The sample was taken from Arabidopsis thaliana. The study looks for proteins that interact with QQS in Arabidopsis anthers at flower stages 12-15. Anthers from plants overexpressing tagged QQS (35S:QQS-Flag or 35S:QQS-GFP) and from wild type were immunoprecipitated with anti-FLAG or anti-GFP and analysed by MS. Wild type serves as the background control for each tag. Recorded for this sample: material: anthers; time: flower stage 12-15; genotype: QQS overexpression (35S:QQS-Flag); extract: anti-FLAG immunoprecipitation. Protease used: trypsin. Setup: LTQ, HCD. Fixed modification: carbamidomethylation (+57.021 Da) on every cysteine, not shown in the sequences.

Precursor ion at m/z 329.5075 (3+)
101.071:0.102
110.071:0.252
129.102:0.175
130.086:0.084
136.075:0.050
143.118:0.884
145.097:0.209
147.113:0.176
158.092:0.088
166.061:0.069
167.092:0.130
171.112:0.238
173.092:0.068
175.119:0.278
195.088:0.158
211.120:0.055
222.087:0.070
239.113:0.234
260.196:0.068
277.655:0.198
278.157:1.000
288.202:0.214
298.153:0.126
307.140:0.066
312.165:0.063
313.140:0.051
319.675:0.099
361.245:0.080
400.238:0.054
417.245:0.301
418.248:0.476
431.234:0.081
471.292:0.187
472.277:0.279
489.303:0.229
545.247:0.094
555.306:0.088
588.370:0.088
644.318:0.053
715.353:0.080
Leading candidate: TAVAVTHCK (high, 90%)
Mods: only the fixed ones
Molecular formula: C41H71N13O13S
Calculated monoisotopic mass: 985.5015 Da
Precursor mass error: -0.8 ppm
Share of listed intensity explained: 17%
Bonds covered: 6 of 8
Matched peaks: 147.11 is y1; 307.14 is y2; 545.25 is y4; 644.32 is y5; 715.35 is y6; 173.09 is b2; 129.10 is y1-H2O; 130.09 is y1-NH3; 145.10 is a2; 110.07 is imm(H)